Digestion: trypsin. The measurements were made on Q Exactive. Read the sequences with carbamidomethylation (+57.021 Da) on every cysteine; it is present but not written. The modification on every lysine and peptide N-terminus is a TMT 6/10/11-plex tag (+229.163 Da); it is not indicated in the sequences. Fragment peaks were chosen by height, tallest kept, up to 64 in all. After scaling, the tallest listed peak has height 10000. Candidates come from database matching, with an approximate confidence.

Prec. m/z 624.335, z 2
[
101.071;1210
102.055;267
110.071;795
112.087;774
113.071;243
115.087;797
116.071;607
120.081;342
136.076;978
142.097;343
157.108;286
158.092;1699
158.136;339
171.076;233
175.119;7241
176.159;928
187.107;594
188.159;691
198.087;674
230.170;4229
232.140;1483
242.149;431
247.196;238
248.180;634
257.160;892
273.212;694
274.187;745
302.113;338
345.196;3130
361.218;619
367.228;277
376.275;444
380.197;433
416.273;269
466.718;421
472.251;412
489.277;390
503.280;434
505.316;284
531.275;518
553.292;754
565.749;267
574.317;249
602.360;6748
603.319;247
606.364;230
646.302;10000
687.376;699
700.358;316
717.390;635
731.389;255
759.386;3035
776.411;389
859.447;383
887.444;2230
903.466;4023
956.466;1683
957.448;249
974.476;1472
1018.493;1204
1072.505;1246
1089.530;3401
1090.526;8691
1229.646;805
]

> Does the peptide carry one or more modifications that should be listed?
Modifications to report: none.

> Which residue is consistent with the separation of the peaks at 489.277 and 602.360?
The peaks are 113.083 apart, matching leucine or isoleucine (L/I) with residue mass 113.084.

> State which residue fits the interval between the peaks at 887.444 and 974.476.
The gap amounts to 87.032; the matching residue is serine (S) at residue mass 87.032.

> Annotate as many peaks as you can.
175.119 y1 +R
274.187 y2 +V
361.218 y3 +S
489.277 y4 +Q
602.360 y5 +I
717.390 y6 +D
903.466 y7 +W
345.196 b1 +D
531.275 b2 +W
646.302 b3 +D
759.386 b4 +I
887.444 b5 +Q
974.476 b6 +S
157.108 y1-H2O
158.092 y1-NH3
257.160 y2-NH3
472.251 y4-NH3
700.358 y6-NH3
956.466 b6-H2O
957.448 b6-NH3
503.280 a2
731.389 a4
859.447 a5
187.107 int SV
242.149 int IQ
302.113 int WD
101.071 immonium Q
112.087 immonium R-NH3
230.170 cleaved tag

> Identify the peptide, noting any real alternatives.
DWDIQSVR, 99%

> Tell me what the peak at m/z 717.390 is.
The peak at m/z 717.390 is the ion y6, which here means the last 6 residues (DIQSVR), charge 1+.